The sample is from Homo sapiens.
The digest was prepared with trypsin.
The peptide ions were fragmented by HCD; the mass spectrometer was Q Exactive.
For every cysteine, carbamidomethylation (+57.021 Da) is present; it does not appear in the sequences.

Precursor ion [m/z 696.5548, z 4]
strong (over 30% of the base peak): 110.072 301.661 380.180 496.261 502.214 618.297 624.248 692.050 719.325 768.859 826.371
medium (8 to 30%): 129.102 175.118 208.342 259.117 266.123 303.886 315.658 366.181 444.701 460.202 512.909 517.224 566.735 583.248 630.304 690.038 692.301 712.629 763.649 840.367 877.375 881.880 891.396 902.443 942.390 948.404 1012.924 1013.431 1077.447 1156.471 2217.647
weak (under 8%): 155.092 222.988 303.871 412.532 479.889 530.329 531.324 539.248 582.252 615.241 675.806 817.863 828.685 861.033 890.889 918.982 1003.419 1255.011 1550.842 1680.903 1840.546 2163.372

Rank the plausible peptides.
HQGHGIEEDEDVSDGHHHRDPSHR (99%)

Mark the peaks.
- 175.118: y1
- 496.261: y4
- 618.297: y10++
- 412.532: y10+++
- 675.806: y11++
- 719.325: y12++
- 479.889: y12+++
- 768.859: y13++
- 512.909: y13+++
- 826.371: y14++
- 890.889: y15++
- 948.404: y16++
- 1012.924: y17++
- 1077.447: y18++
- 266.123: b2
- 460.202: b4
- 517.224: b5
- 259.117: b5++
- 630.304: b6
- 315.658: b6++
- 380.180: b7++
- 444.701: b8++
- 1003.419: b9
- 502.214: b9++
- 566.735: b10++
- 624.248: b11++
- 817.863: y14-NH3++
- 881.880: y15-H2O++
- 615.241: b11-H2O++
- 692.050: prec-H2O++++
- 692.301: prec-NH3++++
- 110.072: imm(H)
- 891.396: y15++ M+1
- 1013.431: y17++ M+1